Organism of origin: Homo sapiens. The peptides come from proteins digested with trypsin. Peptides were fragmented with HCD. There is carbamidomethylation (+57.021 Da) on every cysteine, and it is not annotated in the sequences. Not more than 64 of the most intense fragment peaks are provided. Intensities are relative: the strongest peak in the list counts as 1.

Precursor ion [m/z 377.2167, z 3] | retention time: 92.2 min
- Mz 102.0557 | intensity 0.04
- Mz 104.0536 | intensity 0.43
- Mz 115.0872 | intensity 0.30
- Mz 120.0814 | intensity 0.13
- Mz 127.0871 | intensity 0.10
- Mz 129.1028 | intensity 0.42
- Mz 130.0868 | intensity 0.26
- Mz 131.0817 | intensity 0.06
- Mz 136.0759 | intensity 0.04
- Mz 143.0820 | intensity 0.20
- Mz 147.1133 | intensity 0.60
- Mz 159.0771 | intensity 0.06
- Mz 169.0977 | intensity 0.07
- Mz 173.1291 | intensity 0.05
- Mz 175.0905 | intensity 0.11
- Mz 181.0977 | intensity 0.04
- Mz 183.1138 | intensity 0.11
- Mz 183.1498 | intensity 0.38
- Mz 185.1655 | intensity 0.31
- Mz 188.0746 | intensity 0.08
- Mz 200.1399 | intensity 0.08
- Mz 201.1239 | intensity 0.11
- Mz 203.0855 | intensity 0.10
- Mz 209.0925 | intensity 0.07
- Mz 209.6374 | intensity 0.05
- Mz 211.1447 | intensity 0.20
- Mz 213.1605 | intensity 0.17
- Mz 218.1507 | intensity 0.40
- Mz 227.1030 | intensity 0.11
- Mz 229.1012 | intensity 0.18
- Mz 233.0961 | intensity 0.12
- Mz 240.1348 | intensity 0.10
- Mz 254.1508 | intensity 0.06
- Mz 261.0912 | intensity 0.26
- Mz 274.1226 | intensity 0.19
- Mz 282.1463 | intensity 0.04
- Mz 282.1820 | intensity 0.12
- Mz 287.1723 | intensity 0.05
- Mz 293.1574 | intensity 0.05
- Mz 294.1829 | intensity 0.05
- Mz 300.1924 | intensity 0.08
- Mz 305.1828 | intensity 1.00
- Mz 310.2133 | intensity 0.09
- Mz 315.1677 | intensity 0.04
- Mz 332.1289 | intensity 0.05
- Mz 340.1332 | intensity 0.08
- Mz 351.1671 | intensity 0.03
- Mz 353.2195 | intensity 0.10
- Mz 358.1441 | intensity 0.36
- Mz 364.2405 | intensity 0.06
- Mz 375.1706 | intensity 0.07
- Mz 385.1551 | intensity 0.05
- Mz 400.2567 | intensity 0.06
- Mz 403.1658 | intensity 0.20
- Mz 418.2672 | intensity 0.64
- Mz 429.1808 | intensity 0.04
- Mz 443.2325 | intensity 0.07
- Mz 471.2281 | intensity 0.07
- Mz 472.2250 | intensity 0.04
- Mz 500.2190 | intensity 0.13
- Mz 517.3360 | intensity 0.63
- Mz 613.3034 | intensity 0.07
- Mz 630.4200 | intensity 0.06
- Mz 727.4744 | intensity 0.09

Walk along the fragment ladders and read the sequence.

For precursor m/z 377.2167 and charge 3+: neutral mass 1128.628 Da.

y ladder as read from the C-terminus, with water plus a proton (19.018) as the base:
y1 147.1133: +128.0955 = K
y2 218.1507: +71.0374 = A
y3 305.1828: +87.0321 = S
y4 418.2672: +113.0844 = L/I
y5 517.3360: +99.0688 = V
y6 630.4200: +113.0840 = L/I
y7 727.4744: +97.0544 = P
Gap from the last y ion to MH+: 402.16 = a gap (residues unknown)

For the b series, read from the N-terminus and start from a proton (1.007):
b2 143.0820: +142.0747 = a gap consistent with A + A
b3 274.1226: +131.0406 = M
b4 403.1658: +129.0432 = E
b5 500.2190: +97.0532 = P
b6 613.3034: +113.0844 = L/I

Together the steps give [142.0747]MEPLVLSAK, with each open stretch written as its mass. L stands for leucine or isoleucine, which have the same mass.

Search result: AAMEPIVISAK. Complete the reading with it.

142.0747 Da is AA, whose residues add up to 142.074.
Total: 1128.621 Da calculated, 1128.628 Da from the precursor.

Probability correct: 0.99
Peak labels:
102.06 → imm. E
104.05 → imm. M
115.09 → a2
129.10 → y1-H2O
130.09 → y1-NH3
131.08 → internal-SA-CO
143.08 → b2
147.11 → y1
159.08 → internal-SA
175.09 → internal-AM-CO
183.15 → internal-PI-CO
185.17 → internal-IV-CO
200.14 → y2-H2O
201.12 → y2-NH3
203.09 → internal-AM
209.09 → internal-EP-H2O
209.64 → y4^2
211.14 → internal-PI
213.16 → internal-IV
218.15 → y2
227.10 → internal-EP
233.10 → internal-ME-CO
261.09 → internal-ME
274.12 → b3
282.18 → internal-VIS-H2O
287.17 → y3-H2O
300.19 → internal-VIS
305.18 → y3
310.21 → internal-PIV
332.13 → internal-AME
340.13 → internal-MEP-H2O
358.14 → internal-MEP
364.24 → y7^2
375.17 → a4
385.16 → b4-H2O
400.26 → y4-H2O
403.17 → b4
418.27 → y4
429.18 → internal-AMEP
471.23 → internal-MEPI
472.23 → a5
500.22 → b5
517.34 → y5
613.30 → b6
630.42 → y6
727.47 → y7